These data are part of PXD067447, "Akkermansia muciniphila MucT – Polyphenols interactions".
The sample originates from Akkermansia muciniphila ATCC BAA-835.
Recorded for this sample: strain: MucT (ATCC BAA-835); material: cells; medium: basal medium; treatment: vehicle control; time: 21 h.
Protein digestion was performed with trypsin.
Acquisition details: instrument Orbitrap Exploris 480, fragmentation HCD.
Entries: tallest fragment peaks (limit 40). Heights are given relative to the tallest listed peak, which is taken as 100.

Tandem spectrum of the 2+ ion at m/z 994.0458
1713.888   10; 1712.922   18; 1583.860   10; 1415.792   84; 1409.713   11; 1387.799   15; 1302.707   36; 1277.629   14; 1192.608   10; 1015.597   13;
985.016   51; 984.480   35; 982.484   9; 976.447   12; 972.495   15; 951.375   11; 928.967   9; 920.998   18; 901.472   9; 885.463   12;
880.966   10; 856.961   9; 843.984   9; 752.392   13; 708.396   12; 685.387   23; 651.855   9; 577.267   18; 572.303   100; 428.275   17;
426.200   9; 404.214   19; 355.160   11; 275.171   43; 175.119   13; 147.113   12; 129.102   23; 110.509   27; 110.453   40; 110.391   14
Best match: LLKEFRVEASELPAEGAK [99%]
Modified residues: none | Molecular formula: C89H147N23O28 | Monoisotopic mass: 1986.0786 Da | Error: -0.8 ppm | Taxon: Akkermansia muciniphila | Order not shown by the fragments: K3-E4, F5-E8, S10-E11, P13-A14
Identified fragments:
1713.888   10 ?; 1712.922   18 b15; 1583.860   10 b14; 1415.792   84 b12; 1409.713   11 ?; 1387.799   15 a12; 1302.707   36 b11; 1277.629   14 ?; 1192.608   10 ?; 1015.597   13 b8;
985.016   51 ?; 984.480   35 ?; 982.484   9 ?; 976.447   12 ?; 972.495   15 y10; 951.375   11 ?; 928.967   9 ?; 920.998   18 b17^2+; 901.472   9 y9; 885.463   12 b16^2+;
880.966   10 y16^2+; 856.961   9 b15^2+; 843.984   9 ?; 752.392   13 y14^2+; 708.396   12 b12^2+; 685.387   23 y7; 651.855   9 b11^2+; 577.267   18 ?; 572.303   100 y6; 428.275   17 ?;
426.200   9 PAEGA internal; 404.214   19 y4; 355.160   11 PAEG internal; 275.171   43 y3; 175.119   13 ?; 147.113   12 y1; 129.102   23 y1-H2O; 110.509   27 ?; 110.453   40 ?; 110.391   14 ?